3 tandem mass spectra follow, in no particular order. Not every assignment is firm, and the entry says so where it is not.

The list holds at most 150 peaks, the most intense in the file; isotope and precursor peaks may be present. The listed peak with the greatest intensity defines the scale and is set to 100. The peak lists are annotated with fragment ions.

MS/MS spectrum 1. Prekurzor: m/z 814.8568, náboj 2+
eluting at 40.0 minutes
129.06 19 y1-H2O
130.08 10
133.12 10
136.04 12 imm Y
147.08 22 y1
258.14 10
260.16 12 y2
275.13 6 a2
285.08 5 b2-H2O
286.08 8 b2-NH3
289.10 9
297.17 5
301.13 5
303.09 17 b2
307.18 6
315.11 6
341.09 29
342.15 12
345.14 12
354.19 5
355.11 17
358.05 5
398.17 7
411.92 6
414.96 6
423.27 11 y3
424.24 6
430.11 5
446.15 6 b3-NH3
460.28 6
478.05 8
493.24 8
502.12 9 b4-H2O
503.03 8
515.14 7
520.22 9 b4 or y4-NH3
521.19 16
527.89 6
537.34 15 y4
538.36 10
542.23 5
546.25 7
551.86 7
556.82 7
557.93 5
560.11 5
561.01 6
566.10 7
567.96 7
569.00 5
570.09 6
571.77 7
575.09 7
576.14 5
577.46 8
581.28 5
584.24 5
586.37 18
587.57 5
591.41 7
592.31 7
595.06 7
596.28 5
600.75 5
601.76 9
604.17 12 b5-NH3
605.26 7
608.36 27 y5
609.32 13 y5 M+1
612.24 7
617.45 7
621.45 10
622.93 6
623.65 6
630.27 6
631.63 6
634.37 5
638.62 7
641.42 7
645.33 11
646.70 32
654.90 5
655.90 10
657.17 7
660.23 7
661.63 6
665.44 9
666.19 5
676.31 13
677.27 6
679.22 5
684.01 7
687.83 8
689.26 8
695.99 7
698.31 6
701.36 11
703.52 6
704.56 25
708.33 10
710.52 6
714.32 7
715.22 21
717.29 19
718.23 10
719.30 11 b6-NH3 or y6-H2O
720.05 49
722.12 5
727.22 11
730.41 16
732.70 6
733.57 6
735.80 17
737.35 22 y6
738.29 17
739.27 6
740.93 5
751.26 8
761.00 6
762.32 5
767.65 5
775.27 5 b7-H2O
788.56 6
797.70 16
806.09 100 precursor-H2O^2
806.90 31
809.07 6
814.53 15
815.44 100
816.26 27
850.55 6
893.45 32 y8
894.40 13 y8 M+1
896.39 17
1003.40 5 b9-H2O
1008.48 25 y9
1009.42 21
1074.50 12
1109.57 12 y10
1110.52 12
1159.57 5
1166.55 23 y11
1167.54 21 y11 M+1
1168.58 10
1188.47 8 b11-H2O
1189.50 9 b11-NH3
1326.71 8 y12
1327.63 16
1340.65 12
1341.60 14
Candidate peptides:
#1 QC[+71.0371]C[+57.0215]GTDGVEANYIK [0.70]
Precursor neutral mass: 1627.699 Da

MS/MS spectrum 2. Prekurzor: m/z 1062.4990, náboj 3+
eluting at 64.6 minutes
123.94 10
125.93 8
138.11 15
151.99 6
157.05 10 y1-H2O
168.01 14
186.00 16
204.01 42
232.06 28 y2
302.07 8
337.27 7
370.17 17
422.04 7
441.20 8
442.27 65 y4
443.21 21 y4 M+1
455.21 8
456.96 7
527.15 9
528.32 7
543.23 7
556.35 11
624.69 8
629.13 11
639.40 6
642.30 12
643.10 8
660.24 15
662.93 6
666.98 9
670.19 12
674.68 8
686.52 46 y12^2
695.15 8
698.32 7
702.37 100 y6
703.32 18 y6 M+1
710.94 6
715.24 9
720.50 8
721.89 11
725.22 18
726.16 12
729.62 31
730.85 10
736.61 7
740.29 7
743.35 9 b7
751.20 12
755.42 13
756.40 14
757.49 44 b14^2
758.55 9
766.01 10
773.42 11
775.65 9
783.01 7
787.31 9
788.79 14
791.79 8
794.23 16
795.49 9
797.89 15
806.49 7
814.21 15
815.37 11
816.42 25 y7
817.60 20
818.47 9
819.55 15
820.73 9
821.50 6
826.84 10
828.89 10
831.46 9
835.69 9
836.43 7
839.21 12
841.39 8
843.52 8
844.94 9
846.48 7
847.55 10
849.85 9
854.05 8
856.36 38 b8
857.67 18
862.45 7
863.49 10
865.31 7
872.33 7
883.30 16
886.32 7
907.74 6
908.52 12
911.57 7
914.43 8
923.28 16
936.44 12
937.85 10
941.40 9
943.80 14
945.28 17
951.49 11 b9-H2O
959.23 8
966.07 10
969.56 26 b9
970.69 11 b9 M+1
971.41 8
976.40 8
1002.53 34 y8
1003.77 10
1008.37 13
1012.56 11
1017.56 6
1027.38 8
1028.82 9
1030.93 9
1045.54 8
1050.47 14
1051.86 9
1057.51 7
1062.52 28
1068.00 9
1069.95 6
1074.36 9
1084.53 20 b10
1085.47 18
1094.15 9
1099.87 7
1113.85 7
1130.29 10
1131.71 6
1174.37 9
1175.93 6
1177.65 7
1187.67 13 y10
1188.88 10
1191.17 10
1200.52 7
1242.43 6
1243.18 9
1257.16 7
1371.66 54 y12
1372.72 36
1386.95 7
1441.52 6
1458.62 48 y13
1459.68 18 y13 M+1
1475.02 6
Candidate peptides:
#1 TPSQQSNILDN[+0.9840]GQEDVSPSGQWNPYPLGR [0.80]
#2 TPSQQSNILDNGQ[+0.9840]EDVSPSGQWNPYPLGR [0.10]
Protein: Leucine-rich repeat-containing protein 7 (LRRC7, Q96NW7)
Precursor neutral mass: 3184.475 Da

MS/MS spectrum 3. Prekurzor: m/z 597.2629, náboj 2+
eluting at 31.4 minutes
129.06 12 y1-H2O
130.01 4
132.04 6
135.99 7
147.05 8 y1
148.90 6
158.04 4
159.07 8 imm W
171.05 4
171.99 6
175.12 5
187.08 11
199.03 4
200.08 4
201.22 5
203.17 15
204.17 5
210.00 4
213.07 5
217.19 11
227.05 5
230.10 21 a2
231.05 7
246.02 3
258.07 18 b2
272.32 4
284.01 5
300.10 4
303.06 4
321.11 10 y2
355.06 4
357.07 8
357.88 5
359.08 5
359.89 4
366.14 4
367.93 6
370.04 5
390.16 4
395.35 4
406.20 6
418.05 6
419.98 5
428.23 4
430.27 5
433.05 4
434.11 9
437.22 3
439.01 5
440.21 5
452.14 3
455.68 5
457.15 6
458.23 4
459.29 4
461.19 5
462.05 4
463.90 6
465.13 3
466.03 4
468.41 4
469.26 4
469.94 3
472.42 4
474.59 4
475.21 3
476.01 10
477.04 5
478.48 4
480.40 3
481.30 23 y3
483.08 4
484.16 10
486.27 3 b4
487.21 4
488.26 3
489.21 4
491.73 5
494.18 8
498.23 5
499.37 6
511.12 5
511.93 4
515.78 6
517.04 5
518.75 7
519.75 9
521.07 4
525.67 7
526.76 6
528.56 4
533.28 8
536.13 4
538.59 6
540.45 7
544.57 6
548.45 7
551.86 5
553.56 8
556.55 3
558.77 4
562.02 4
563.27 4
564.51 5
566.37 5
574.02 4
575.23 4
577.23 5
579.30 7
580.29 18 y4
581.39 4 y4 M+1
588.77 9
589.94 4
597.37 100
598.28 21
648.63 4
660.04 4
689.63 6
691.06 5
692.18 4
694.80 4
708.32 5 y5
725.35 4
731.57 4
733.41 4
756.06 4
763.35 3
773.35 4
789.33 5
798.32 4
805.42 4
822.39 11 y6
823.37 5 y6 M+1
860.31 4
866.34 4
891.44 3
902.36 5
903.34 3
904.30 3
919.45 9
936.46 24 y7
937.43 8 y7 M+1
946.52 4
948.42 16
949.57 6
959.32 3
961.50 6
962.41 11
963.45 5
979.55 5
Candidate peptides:
#1 AWNNQVC[+57.0215]C[+71.0371]K [0.90]
PTMs: carbamidomethylation on C7 and propionamide on C8
Theoretical neutral mass: 1192.5117 Da
Error: -0.4 ppm
Matched intensity: 18%
Bond coverage: 7 of 8
Protein: Host cell factor 1 (HCFC1, P51610)
Precursor neutral mass: 1192.511 Da
Order taken from the database: A1-W2

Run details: Sample: Homo sapiens. The sample: strain: HEK293T; material: cells; treatment: biotin; extract: streptavidin pull-down of biotinylated proteins. The digesting enzyme was trypsin. Instrument = Orbitrap Fusion; fragmentation = HCD. Fragment tolerance: 0.5 m/z.